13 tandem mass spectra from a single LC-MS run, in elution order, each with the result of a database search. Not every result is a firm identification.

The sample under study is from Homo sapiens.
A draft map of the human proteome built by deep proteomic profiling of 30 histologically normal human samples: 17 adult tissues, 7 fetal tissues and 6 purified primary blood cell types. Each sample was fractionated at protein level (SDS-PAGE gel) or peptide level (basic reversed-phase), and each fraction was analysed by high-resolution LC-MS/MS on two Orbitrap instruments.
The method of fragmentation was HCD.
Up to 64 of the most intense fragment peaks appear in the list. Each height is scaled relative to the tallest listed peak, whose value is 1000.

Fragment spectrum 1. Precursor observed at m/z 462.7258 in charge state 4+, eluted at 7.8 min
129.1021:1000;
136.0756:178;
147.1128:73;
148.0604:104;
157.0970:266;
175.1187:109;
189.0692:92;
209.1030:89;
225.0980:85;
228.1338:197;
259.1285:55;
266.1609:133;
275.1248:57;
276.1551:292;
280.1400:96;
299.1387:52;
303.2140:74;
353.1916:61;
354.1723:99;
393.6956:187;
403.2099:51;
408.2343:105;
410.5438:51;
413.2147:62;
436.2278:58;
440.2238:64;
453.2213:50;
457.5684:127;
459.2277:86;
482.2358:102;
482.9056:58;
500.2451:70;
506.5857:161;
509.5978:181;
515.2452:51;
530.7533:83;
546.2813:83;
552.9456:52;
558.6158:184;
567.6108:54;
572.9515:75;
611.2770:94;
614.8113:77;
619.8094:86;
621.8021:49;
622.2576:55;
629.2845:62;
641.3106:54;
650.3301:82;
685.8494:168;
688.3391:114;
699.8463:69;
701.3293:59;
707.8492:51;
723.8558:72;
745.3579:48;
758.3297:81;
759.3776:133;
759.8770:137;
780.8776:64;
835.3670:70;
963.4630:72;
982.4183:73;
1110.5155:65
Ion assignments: 148.0604 [y1], 228.1338 [internal GVA], 259.1285 [y2-NH3], 276.1551 [y2], 280.1400 [internal AAH], 353.1916 [internal KSH], 408.2343 [internal AAHK], 413.2147 [y3], 459.2277 [y11+++], 482.2358 [y4-H2O], 482.9056 [y12+++], 500.2451 [y4], 506.5857 [y13+++], 558.6158 [y15+++], 567.6108 [b15+++], 611.2770 [y5-H2O], 619.8094 [y10++], 629.2845 [y5], 688.3391 [y11++], 723.8558 [y12++], 758.3297 [y6], 759.3776 [y13++], 759.8770 [y13++ iso1], 982.4183 [y8], 1110.5155 [y9]
Best candidate: (+43.01)-MGVAAHKKSHEESHKE
Estimated confidence: almost certain

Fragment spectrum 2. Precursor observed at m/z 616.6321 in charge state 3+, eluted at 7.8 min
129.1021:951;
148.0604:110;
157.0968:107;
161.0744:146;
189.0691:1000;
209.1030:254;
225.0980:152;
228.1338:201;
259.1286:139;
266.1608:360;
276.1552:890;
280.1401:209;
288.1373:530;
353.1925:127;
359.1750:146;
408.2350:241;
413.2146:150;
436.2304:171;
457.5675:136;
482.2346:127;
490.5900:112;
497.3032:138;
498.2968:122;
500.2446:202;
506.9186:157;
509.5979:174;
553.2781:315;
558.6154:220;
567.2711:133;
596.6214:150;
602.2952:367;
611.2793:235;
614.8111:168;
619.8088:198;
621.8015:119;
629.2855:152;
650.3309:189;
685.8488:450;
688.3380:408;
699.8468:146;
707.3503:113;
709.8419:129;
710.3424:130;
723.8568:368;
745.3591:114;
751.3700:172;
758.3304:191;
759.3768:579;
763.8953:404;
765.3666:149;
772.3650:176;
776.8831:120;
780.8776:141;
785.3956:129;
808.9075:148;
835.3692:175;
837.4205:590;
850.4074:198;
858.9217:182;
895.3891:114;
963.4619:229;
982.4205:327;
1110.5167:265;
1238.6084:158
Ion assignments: 148.0604 [y1], 228.1338 [internal GVA], 259.1286 [y2-NH3], 276.1552 [y2], 280.1401 [internal AAH], 353.1925 [internal KSH], 408.2350 [internal AAHK], 413.2146 [y3], 482.2346 [y4-H2O], 500.2446 [y4], 558.6154 [y15+++], 611.2793 [y5-H2O], 619.8088 [y10++], 629.2855 [y5], 688.3380 [y11++], 723.8568 [y12++], 758.3304 [y6], 759.3768 [y13++], 808.9075 [y14++], 837.4205 [y15++], 895.3891 [y7], 982.4205 [y8], 1110.5167 [y9], 1238.6084 [y10]
Best candidate: (+43.01)-MGVAAHKKSHEESHKE
Estimated confidence: more likely than not
Close rivals: MGVAAHK(+43.01)KSHEESHKE, less likely

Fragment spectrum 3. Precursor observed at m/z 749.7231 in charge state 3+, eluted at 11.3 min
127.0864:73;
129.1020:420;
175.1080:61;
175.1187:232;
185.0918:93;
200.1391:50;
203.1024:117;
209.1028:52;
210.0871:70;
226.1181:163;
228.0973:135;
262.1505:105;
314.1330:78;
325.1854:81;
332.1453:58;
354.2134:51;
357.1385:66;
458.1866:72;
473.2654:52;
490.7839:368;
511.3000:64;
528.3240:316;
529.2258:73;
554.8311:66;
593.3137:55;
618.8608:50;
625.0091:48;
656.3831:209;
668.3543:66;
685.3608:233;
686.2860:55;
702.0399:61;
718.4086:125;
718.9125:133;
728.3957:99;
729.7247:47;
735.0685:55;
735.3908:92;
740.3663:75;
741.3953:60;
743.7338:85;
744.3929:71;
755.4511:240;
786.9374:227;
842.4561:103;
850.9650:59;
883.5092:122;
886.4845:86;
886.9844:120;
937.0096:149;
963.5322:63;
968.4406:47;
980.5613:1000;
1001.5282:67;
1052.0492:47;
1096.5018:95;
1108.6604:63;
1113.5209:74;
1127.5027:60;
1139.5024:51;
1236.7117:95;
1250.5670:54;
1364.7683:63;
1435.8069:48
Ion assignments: 175.1187 [y1], 200.1391 [internal AK], 209.1028 [internal HA], 226.1181 [internal PQ], 228.0973 [b2-H2O], 314.1330 [internal TET-H2O], 325.1854 [internal PQV], 332.1453 [internal TET], 354.2134 [internal KPQ], 357.1385 [b3-H2O], 458.1866 [b4-H2O], 490.7839 [y8++], 511.3000 [y4-NH3], 528.3240 [y4], 529.2258 [b5-H2O], 554.8311 [y9++], 618.8608 [y11++], 625.0091 [y17+++], 656.3831 [y5], 718.4086 [y13++], 718.9125 [y13++ iso1], 755.4511 [y6], 786.9374 [y14++], 842.4561 [y15-NH3++], 850.9650 [y15++], 883.5092 [y7], 886.4845 [y16++], 886.9844 [y16++ iso1], 937.0096 [y17++], 963.5322 [y8-NH3], 980.5613 [y8], 1001.5282 [y18++], 1052.0492 [y19++], 1108.6604 [y9], 1139.5024 [b11], 1236.7117 [y11], 1250.5670 [b12-NH3], 1364.7683 [y12], 1435.8069 [y13]
Best candidate: (+43.01)-TTETAQHAQGAKPQVQPQKR
Estimated confidence: almost certain

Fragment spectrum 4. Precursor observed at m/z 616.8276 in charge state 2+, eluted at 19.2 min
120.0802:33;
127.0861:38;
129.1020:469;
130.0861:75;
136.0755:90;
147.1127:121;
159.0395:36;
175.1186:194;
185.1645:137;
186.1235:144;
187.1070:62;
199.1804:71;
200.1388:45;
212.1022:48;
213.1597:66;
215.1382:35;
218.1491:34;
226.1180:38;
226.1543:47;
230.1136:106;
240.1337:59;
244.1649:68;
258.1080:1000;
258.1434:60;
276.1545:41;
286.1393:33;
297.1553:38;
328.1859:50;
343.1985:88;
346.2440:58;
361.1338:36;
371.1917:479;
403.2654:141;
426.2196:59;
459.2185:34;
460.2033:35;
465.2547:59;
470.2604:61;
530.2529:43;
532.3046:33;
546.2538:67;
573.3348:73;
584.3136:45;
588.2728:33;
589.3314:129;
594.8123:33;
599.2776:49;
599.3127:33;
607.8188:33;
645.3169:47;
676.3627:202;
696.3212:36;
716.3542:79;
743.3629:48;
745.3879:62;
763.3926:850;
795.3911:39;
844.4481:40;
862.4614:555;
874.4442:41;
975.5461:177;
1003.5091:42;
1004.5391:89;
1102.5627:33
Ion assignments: 129.1020 [y1-H2O], 130.0861 [y1-NH3], 147.1127 [y1], 159.0395 [b1], 185.1645 [internal VL-CO], 186.1235 [internal GK], 187.1070 [internal VS], 200.1388 [y2-H2O], 213.1597 [internal VL], 218.1491 [y2], 230.1136 [a2], 258.1080 [b2], 343.1985 [a3], 346.2440 [y3], 361.1338 [internal SSGE], 371.1917 [b3], 403.2654 [y4], 470.2604 [b4], 532.3046 [y5], 589.3314 [y6], 607.8188 [p-H2O++], 676.3627 [y7], 745.3879 [y8-H2O], 763.3926 [y8], 844.4481 [y9-H2O], 862.4614 [y9], 975.5461 [y10]
Best candidate: (+43.01)-DVLVSSGEGKAK
Estimated confidence: almost certain

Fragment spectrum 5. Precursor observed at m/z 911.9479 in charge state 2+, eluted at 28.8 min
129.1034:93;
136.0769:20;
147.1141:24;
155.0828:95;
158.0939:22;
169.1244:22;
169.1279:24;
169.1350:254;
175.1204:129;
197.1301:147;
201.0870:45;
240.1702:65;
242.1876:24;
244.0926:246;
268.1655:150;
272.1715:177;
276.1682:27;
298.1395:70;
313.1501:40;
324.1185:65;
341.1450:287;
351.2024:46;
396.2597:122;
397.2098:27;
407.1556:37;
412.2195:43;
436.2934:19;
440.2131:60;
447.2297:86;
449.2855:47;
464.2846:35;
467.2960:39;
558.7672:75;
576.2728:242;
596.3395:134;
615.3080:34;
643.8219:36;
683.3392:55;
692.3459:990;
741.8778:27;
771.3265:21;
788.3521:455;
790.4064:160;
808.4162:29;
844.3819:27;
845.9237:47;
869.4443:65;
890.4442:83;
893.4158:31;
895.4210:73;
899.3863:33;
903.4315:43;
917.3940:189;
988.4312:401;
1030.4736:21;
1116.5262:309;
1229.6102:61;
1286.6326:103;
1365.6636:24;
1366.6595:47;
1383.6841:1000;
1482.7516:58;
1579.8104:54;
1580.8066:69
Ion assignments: 155.0828 [internal PG], 158.0939 [y1-NH3], 169.1350 [internal PV-CO], 175.1204 [y1], 197.1301 [internal PV], 201.0870 [internal AE], 242.1876 [internal IK], 244.0926 [b2], 268.1655 [internal PGI], 298.1395 [internal AEP], 313.1501 [a3], 341.1450 [b3], 351.2024 [internal PVPG], 396.2597 [internal PGIK], 412.2195 [a4], 440.2131 [b4], 447.2297 [y4], 464.2846 [internal PVPGI], 467.2960 [internal PGIKA], 558.7672 [y10++], 576.2728 [y5], 596.3395 [internal PGIKAE], 615.3080 [y11++], 643.8219 [y12++], 683.3392 [y13-H2O++], 692.3459 [y13++], 741.8778 [y14++], 771.3265 [y7-NH3], 788.3521 [y7], 790.4064 [y15++], 845.9237 [y16-H2O++], 899.3863 [y8-H2O], 903.4315 [p-NH3++], 917.3940 [y8], 988.4312 [y9], 1116.5262 [y10], 1229.6102 [y11], 1286.6326 [y12], 1365.6636 [y13-H2O], 1366.6595 [y13-NH3], 1383.6841 [y13], 1482.7516 [y14], 1579.8104 [y15], 1580.8066 [y15 iso1]
Best candidate: (+43.01)-AEPVPGIKAEPDESNAR
Estimated confidence: almost certain

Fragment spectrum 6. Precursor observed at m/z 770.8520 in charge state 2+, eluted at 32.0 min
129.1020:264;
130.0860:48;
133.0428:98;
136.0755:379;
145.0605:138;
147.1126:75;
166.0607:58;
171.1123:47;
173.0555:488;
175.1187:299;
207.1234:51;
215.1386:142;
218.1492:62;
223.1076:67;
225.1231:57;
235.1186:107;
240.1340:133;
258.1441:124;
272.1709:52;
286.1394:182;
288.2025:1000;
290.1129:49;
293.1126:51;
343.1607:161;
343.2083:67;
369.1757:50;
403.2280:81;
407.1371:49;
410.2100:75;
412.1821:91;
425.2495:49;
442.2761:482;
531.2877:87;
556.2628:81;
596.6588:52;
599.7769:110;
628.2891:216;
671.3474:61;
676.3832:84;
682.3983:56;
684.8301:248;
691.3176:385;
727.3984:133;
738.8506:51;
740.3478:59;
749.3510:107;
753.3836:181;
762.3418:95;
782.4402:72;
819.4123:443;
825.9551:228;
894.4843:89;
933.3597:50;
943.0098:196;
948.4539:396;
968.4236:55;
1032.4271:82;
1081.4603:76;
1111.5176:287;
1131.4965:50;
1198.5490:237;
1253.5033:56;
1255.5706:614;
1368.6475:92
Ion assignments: 133.0428 [imm(C(cam))], 136.0755 [imm(Y)], 145.0605 [a1], 171.1123 [internal LG], 173.0555 [b1], 175.1187 [y1], 258.1441 [a2], 286.1394 [b2], 288.2025 [y2], 293.1126 [internal YE], 343.1607 [b3], 403.2280 [y3], 410.2100 [y6++], 412.1821 [b4-H2O], 531.2877 [y4], 556.2628 [y8++], 599.7769 [y9++], 628.2891 [y10++], 684.8301 [y11++], 691.3176 [y5], 762.3418 [p-NH3++], 819.4123 [y6], 948.4539 [y7], 1111.5176 [y8], 1198.5490 [y9], 1253.5033 [b10], 1255.5706 [y10], 1368.6475 [y11]
Best candidate: (+43.01)-ELGSYEKC(+57.02)QDLR
Estimated confidence: almost certain

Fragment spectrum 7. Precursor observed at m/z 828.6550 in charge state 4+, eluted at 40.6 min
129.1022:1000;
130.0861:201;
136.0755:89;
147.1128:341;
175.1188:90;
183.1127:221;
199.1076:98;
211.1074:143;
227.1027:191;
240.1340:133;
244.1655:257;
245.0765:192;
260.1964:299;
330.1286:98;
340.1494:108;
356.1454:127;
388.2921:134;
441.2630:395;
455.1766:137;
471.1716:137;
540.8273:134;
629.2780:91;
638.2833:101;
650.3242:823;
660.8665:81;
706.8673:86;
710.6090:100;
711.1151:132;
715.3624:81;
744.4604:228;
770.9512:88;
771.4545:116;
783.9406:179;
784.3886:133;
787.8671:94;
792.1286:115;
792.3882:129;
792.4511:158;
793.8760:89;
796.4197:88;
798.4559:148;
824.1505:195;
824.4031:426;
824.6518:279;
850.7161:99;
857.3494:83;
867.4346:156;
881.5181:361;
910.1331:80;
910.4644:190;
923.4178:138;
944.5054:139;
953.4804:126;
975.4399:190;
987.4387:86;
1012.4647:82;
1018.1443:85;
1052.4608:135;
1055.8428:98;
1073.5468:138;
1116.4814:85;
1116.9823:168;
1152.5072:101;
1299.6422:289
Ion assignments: 183.1127 [a2], 211.1074 [b2], 340.1494 [b3], 455.1766 [b4], 793.8760 [b13++], 824.1505 [p-H2O++++], 824.4031 [p-H2O++++ iso1], 824.6518 [p-H2O++++ iso2], 975.4399 [b24+++], 987.4387 [b16++], 1018.1443 [b25+++], 1116.4814 [b18++], 1116.9823 [b18++ iso1]
Best candidate: (-17.03)-QVEDEKNSFREQLEEEEEAKHNLEKQI
Estimated confidence: highly likely

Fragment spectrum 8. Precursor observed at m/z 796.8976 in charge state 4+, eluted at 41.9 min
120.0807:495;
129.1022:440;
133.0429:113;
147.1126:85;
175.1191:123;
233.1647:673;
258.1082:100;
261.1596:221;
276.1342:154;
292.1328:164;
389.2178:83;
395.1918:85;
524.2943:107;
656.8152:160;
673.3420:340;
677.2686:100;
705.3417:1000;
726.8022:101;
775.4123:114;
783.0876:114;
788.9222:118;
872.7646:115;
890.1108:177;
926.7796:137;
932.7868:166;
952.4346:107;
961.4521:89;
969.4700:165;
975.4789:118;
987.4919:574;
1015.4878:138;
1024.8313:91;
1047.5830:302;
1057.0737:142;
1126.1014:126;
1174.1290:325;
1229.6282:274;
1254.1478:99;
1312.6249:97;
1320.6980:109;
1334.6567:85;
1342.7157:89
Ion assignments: 120.0807 [imm(F)], 133.0429 [imm(C(cam))], 233.1647 [a2], 258.1082 [internal QE], 261.1596 [b2], 276.1342 [internal FQ], 292.1328 [y2], 389.2178 [b3], 775.4123 [y6], 783.0876 [y21+++], 932.7868 [y24+++], 975.4789 [y25+++], 987.4919 [y8], 1057.0737 [y19++], 1174.1290 [y21++], 1229.6282 [y11], 1254.1478 [y22++], 1342.7157 [y12]
Best candidate: LFQEC(+57.02)C(+57.02)PHSTDRVVLIGGKPDRVVEC(+57.02)I
Estimated confidence: highly likely

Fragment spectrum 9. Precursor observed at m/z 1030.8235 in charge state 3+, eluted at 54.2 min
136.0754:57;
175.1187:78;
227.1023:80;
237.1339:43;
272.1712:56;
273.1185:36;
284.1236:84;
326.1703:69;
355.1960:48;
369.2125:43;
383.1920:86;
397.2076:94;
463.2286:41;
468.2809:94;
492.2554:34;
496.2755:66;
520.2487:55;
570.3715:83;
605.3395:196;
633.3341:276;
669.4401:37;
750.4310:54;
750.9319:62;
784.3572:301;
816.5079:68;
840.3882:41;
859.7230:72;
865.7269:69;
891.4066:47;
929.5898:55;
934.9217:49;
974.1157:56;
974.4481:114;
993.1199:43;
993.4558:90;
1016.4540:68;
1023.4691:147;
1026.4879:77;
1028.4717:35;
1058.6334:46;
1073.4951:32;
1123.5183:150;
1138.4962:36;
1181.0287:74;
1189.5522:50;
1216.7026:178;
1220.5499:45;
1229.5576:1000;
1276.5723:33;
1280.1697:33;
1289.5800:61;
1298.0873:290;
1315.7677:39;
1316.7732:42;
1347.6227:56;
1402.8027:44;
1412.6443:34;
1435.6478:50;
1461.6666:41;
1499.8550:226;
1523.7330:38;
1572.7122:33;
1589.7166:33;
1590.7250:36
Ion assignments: 136.0754 [imm(Y)], 175.1187 [y1], 227.1023 [internal PE], 237.1339 [internal VH], 284.1236 [internal GPE], 326.1703 [internal PEV], 369.2125 [a4], 383.1920 [internal GPEV], 397.2076 [b4], 463.2286 [internal PEVH], 468.2809 [a5], 496.2755 [b5], 605.3395 [a6], 633.3341 [b6], 784.3572 [y13++], 891.4066 [y15++], 934.9217 [y16++], 974.1157 [y25+++], 974.4481 [y25+++ iso1], 993.1199 [y26+++], 993.4558 [y26+++ iso1], 1016.4540 [y17++], 1023.4691 [y9], 1123.5183 [y19++], 1138.4962 [y10], 1181.0287 [y20++], 1220.5499 [y21-H2O++], 1229.5576 [y21++], 1289.5800 [y22-NH3++], 1298.0873 [y22++], 1347.6227 [y23++], 1523.7330 [b14]
Best candidate: LGPEVHPDTIYSVDWSRDGGLIC(+57.02)TSC(+57.02)R
Estimated confidence: highly likely

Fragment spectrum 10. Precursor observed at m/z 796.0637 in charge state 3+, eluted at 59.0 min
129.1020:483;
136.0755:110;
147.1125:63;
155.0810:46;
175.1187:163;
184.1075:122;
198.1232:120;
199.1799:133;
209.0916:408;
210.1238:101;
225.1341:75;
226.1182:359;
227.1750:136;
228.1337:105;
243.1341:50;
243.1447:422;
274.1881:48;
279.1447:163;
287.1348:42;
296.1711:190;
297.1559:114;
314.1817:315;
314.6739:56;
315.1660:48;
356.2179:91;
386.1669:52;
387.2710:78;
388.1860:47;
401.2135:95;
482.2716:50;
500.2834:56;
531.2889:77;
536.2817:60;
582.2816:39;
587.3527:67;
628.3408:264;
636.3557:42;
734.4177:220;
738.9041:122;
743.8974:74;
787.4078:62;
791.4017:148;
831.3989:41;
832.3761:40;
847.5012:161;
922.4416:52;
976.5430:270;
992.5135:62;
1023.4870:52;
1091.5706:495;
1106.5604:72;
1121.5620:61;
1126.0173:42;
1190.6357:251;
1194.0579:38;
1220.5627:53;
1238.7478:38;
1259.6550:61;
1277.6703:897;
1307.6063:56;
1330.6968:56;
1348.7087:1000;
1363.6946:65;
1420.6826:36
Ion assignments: 175.1187 [y1], 243.1341 [internal EL], 274.1881 [y2], 315.1660 [internal AKN(+0.98)], 387.2710 [y3], 587.3527 [y5], 734.4177 [y6], 738.9041 [y13++], 787.4078 [y14-H2O++], 847.5012 [y7], 976.5430 [y8], 1091.5706 [y9], 1190.6357 [y10], 1259.6550 [y11-H2O], 1277.6703 [y11], 1330.6968 [y12-H2O], 1348.7087 [y12]
Best candidate: FMETSAKN(+0.98)KASVDELFAEIVR
Estimated confidence: more likely than not
Close rivals: FMETSAKNKASVDELFAEIVR selected as M+1, less likely

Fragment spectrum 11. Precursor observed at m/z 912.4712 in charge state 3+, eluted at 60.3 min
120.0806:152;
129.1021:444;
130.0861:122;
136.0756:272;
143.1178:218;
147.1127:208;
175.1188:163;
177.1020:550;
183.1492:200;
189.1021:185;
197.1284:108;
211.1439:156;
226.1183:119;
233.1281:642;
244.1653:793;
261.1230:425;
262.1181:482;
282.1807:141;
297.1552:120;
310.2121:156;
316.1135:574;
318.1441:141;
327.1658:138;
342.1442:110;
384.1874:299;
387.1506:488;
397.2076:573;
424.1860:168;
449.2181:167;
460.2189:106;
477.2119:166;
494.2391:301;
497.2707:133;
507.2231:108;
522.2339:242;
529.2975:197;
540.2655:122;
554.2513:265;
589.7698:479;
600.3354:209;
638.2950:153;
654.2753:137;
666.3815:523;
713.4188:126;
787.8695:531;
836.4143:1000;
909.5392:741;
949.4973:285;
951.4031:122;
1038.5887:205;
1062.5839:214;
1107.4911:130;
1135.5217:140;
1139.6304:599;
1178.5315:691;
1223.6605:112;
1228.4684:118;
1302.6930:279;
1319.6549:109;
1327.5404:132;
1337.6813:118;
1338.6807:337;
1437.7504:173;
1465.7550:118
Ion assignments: 129.1021 [a1], 130.0861 [y1-NH3], 136.0756 [imm(Y)], 147.1127 [y1], 189.1021 [y3++], 226.1183 [internal GAP], 282.1807 [internal API], 297.1552 [internal PGAA], 397.2076 [internal PIAD], 460.2189 [internal PGAAY], 540.2655 [y4], 554.2513 [b10++], 589.7698 [b11++], 638.2950 [b12++], 787.8695 [b15++], 836.4143 [y8], 949.4973 [y9], 951.4031 [b8], 1062.5839 [y10], 1107.4911 [b10], 1178.5315 [b11]
Best candidate: (+43.01)-IYQGHHGDVGAPIADVILPGAAYTEK
Estimated confidence: highly likely

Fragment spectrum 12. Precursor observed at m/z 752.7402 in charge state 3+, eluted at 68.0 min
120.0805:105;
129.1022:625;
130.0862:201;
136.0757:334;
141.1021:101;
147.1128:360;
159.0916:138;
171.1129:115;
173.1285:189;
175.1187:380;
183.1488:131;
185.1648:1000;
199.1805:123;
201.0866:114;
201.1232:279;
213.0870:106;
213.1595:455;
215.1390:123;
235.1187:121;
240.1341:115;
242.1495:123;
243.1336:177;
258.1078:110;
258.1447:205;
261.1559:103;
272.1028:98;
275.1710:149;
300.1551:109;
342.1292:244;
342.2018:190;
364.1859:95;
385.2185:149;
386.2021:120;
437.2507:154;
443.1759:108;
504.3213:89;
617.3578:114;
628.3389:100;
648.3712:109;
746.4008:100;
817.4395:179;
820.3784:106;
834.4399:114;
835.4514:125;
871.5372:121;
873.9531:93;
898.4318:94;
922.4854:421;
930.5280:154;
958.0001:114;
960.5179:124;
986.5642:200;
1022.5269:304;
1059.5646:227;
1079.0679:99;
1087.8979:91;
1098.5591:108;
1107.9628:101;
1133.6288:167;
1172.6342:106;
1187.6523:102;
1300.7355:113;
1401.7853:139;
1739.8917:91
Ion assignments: 129.1022 [y1-H2O], 130.0862 [y1-NH3], 147.1128 [y1], 185.1648 [a2], 201.0866 [internal EA], 213.0870 [internal PD], 213.1595 [b2], 215.1390 [internal TL], 242.1495 [internal LQ], 243.1336 [internal LE], 258.1447 [y2-NH3], 275.1710 [y2], 342.1292 [internal PDE], 342.2018 [b3], 385.2185 [y3-H2O], 386.2021 [y3-NH3], 443.1759 [internal PDET], 617.3578 [y5], 746.4008 [y6], 817.4395 [y7], 873.9531 [y15++], 922.4854 [y16++], 930.5280 [y8], 958.0001 [y17++], 1022.5269 [y18++], 1059.5646 [y9], 1079.0679 [y19++], 1187.6523 [y10], 1300.7355 [y11], 1401.7853 [y12]
Best candidate: VLEAPDETTLKELAETLQQK
Estimated confidence: almost certain

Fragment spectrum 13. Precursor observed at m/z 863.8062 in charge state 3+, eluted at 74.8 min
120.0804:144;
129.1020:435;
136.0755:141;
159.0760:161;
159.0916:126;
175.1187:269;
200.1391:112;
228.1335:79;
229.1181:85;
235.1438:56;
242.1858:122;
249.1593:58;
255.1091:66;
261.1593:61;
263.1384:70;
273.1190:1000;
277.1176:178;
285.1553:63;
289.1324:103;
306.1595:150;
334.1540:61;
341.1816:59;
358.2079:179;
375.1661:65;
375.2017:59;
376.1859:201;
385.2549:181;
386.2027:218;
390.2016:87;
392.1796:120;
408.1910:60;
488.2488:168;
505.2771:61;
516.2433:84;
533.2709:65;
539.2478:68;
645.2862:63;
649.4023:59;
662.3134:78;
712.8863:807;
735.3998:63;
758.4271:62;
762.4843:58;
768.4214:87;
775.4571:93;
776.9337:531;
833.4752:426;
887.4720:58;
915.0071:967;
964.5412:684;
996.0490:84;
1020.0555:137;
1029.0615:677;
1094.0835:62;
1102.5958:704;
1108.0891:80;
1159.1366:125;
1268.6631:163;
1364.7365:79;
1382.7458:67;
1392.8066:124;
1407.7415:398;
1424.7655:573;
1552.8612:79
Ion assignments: 120.0804 [imm(F)], 136.0755 [imm(Y)], 159.0760 [b2], 175.1187 [y1], 200.1391 [internal NL-CO], 228.1335 [internal NL], 229.1181 [internal EV], 235.1438 [internal VY-CO], 242.1858 [internal LK], 255.1091 [b3-H2O], 261.1593 [internal LF], 263.1384 [internal VY], 273.1190 [b3], 277.1176 [internal FE], 285.1553 [internal GNL], 358.2079 [a4], 375.2017 [internal NLF], 376.1859 [internal FEV], 385.2549 [y3], 386.2027 [b4], 390.2016 [internal LFE], 392.1796 [internal EVY], 408.1910 [internal PYF], 505.2771 [a5], 516.2433 [b5-NH3], 533.2709 [b5], 539.2478 [internal FEVY], 645.2862 [b6-NH3], 662.3134 [b6], 712.8863 [y11++], 758.4271 [y6-NH3], 768.4214 [y12-NH3++], 775.4571 [y6], 776.9337 [y12++], 833.4752 [y13++], 887.4720 [y7-NH3], 915.0071 [y14++], 964.5412 [y15++], 1020.0555 [y16-H2O++], 1029.0615 [y16++], 1102.5958 [y17++], 1159.1366 [y18++], 1424.7655 [y11], 1552.8612 [y12]
Best candidate: TGNLFEVYLKPYFLEAYRPIR
Estimated confidence: almost certain